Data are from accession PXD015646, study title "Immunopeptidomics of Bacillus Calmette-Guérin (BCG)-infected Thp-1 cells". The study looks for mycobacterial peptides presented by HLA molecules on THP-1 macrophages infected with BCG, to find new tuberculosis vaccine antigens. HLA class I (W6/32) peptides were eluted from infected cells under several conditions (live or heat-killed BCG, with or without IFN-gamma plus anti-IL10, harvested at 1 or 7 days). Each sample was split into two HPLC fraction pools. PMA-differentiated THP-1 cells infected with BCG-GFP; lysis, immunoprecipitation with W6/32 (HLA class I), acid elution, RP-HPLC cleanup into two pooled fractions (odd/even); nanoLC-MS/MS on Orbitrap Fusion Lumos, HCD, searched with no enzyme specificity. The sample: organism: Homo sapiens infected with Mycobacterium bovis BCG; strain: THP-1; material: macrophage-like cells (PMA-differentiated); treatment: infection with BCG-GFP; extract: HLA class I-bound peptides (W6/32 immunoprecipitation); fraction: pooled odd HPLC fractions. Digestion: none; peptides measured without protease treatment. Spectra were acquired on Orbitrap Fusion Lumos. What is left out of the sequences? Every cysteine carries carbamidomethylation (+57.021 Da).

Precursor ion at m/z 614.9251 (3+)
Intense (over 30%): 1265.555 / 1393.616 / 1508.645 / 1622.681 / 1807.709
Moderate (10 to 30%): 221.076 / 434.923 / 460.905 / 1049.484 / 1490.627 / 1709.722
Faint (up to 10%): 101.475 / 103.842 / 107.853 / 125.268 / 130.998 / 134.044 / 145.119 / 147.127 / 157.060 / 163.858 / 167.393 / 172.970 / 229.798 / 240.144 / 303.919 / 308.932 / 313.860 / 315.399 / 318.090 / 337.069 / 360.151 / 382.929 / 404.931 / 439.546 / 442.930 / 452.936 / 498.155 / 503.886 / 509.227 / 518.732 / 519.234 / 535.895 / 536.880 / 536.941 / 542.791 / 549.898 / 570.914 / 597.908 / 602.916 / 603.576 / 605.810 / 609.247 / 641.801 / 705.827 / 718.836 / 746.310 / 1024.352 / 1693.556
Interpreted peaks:
y1 +D 134.044
y2 +S 221.076
b9 1049.484
b11 +SE 1265.555
b12 +Q 1393.616
b13 +D 1508.645
b14 +N 1622.681
b15 +S 1709.722
y3-17 318.090
b13-18 1490.627
b13-17^2 746.310
precursor-17^3 609.247
First choice: PRDQGSRHDSEQDNSD (90%)
PTMs: none
Molecular formula: C69H107N27O33
Precursor mass error: +0.5 ppm
Share of listed intensity explained: 53%
Precursor neutral mass: 1841.753 Da
Stretches of unproven order: P1-D9, S10-E11